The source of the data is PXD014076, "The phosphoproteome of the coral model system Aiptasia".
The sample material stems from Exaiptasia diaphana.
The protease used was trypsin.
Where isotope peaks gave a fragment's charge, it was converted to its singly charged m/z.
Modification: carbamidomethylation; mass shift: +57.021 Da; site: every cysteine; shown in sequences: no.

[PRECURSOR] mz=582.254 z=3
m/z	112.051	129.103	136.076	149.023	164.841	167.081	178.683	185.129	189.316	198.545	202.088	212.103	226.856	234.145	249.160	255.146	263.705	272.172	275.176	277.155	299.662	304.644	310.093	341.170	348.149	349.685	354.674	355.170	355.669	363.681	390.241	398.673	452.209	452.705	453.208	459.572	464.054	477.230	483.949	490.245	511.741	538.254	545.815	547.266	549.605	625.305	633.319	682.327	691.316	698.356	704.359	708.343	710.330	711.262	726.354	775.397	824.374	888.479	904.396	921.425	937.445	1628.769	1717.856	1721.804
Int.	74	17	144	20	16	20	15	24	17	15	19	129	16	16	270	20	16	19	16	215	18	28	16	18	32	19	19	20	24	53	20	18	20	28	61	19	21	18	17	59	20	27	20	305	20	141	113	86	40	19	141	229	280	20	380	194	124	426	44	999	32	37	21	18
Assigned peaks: 272.172 y2 | 490.245 y4 | 547.266 y5 | 710.330 y6 | 355.669 y6^2 | 824.374 y7 | 921.425 y8 | 511.741 y9^2 | 625.305 y11^2 | 255.146 y2-NH3 | 904.396 y8-NH3 | 452.209 y8-H2O^2 | 452.705 y8-NH3^2 | 726.354 b7-H3PO4 | 363.681 b7-H3PO4^2 | 937.445 b9-H3PO4 | 212.103 int PN | 136.076 immonium Y
Match: GS(ph)RDNLTPNYGSMPR
Estimated confidence: tentative
Alternative assignments: GSRDNLT(ph)PNYGSMPR (tentative)
These differ only in where the modification sits.
From protein: PH domain-containing protein (A0A913XK91)
Location: 176-190
Organism: Exaiptasia diaphana
Measured neutral mass: 1743.740 Da